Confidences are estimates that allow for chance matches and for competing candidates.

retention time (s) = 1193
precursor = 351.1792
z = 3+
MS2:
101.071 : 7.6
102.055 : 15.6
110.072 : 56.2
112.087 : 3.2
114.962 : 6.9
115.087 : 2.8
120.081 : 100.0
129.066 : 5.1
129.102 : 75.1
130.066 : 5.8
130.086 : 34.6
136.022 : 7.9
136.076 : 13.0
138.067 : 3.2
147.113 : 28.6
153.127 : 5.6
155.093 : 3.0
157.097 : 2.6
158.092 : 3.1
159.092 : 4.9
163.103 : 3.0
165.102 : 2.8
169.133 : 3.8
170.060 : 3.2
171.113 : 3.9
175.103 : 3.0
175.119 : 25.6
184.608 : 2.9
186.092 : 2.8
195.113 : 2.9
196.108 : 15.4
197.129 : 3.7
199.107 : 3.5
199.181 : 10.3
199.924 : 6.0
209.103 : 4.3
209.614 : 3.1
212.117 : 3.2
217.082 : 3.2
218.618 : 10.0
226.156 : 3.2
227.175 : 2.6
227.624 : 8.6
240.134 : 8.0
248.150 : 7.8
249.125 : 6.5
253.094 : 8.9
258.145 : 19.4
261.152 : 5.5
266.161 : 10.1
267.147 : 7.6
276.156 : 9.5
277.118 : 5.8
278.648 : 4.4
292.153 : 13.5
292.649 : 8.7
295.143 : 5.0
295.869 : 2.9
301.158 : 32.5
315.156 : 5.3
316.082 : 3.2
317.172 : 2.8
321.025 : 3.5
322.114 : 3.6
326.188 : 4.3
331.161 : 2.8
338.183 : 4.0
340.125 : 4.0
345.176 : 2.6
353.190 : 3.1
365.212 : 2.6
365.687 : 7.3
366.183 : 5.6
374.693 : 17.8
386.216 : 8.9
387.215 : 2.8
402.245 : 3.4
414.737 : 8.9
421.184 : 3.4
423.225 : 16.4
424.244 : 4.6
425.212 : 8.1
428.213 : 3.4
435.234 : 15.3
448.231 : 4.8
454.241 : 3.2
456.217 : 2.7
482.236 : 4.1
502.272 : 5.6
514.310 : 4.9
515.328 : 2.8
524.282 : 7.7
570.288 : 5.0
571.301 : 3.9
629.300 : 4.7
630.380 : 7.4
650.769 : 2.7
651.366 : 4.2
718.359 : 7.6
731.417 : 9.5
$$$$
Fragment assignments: 120.08 -> imm. F; 129.10 -> y1-H2O; 110.07 -> imm. H; 130.09 -> y1-NH3; 147.11 -> y1; 258.15 -> y2-H2O; 423.23 -> y3; 102.06 -> imm. E; 266.16 -> b2; 276.16 -> y2; 248.15 -> b2-H2O; 130.07 -> y2-NH3++; 315.16 -> b5++; 570.29 -> y4; 629.30 -> b5; 482.24 -> b4; 212.12 -> y3++; 454.24 -> a4; 353.19 -> b3; 345.18 -> p-H2O+++
Peptide: HKSEFFEK
Certainty: 99%
Modified residues: none; Calculated mass: 1050.5134 Da; Mass error: +2.2 ppm; Bond coverage: 6 of 7; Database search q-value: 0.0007; Taxon: Homo sapiens; Neutral mass: 1050.516 Da; Stretches of unproven order: H1-K2

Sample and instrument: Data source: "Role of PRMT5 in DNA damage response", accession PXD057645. Organism: Homo sapiens. The study examines PRMT5, a symmetric arginine dimethyltransferase, and its interacting nuclear and mitochondrial proteins in human cells, and evaluates arginine methylation of these partners. Sample conditions: treatment: untreated. The proteins were cleaved with trypsin. The spectra come from Orbitrap Exploris 240, and fragmentation was by HCD.